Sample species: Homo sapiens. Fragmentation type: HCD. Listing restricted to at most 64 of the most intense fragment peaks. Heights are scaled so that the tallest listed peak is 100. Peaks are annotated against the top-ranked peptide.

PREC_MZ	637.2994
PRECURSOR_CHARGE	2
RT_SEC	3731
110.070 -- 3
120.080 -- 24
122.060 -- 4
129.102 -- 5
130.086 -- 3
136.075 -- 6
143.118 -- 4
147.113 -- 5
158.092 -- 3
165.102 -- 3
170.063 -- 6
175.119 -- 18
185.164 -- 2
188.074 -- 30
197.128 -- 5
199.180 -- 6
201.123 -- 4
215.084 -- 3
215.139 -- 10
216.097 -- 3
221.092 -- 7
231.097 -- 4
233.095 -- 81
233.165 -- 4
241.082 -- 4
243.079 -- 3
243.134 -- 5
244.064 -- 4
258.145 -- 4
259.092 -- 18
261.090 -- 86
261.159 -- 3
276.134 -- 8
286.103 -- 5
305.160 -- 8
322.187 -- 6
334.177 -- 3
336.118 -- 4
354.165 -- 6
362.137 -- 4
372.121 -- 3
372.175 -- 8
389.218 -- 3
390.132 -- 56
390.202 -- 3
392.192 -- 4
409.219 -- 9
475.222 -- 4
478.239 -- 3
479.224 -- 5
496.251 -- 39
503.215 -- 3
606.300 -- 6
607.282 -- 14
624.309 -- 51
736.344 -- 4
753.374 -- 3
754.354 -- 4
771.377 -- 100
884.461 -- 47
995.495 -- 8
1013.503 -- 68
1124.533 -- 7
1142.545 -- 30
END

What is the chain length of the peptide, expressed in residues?
It has 10 residues.

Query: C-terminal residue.
Arginine (R).

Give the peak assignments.
mz,ion
175.12,y1
322.19,y2
409.22,y3
496.25,y4
624.31,y5
771.38,y6
884.46,y7
1013.50,y8
1142.55,y9
261.09,b2
390.13,b3
503.22,b4
158.09,y1-NH3
305.16,y2-NH3
392.19,y3-NH3
478.24,y4-H2O
479.22,y4-NH3
606.30,y5-H2O
607.28,y5-NH3
753.37,y6-H2O
754.35,y6-NH3
995.50,y8-H2O
1124.53,y9-H2O
243.08,b2-H2O
372.12,b3-H2O
233.10,a2
362.14,a3
475.22,a4
215.14,int(EL-CO)
216.10,int(QS)
231.10,int(EE-CO)
233.17,int(LF-CO)
241.08,int(EE-H2O)
243.13,int(EL)
259.09,int(EE)
261.16,int(LF)
276.13,int(FQ)
354.17,int(EEL-H2O)
372.18,int(EEL)
389.22,int(LFQ)
390.20,int(ELF)
120.08,immonium F

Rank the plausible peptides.
MEELFQSSFR (99%)

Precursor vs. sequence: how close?
Since the calculated m/z is 637.2977, the error works out to +2.6 ppm.